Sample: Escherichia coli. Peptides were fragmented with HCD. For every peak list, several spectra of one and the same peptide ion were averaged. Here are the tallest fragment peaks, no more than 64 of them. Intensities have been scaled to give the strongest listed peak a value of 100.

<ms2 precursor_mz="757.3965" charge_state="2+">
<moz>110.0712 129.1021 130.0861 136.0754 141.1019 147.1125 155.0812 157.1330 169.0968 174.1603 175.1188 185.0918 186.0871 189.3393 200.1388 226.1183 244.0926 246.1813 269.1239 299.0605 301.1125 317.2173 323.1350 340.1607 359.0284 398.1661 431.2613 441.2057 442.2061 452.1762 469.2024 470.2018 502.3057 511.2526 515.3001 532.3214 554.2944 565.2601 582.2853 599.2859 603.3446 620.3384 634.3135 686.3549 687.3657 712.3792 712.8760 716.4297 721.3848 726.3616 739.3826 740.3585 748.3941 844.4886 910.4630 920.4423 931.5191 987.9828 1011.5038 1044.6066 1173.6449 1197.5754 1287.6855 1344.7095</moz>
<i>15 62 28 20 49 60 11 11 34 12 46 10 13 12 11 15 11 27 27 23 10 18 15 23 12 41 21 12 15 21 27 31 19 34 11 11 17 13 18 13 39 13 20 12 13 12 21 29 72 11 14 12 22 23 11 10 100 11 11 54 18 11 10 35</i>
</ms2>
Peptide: APGN[+0.9840]ELSQLTANAVK (very strong, 99%)
PTMs: deamidation on N4; Theoretical neutral mass: 1512.7784 Da; Intensity explained: 48%; Bond coverage: 12 of 14; Stretches of unproven order: A1-P2, T10-A11
Fragment assignments: 931.52 (y_9) | 129.10 (y_1-H2O) | 147.11 (y_1) | 1044.61 (y_10) | 141.10 (a_2) | 603.34 (y_6) | 169.10 (b_2) | 716.43 (y_7) | 130.09 (y_1-NH3) | 246.18 (y_2) | 844.49 (y_8) | 748.39 (precursor-H2O 2+) | 431.26 (y_4) | 452.18 (b_5-H2O) | 712.88 (y_14-H2O 2+) | 317.22 (y_3) | 1173.64 (y_11) | 226.12 (b_3) | 323.14 (b_4-H2O) | 565.26 (b_6-H2O) | 186.09 (int(AN)) | 1197.58 (b_12) | 155.08 (int(PG))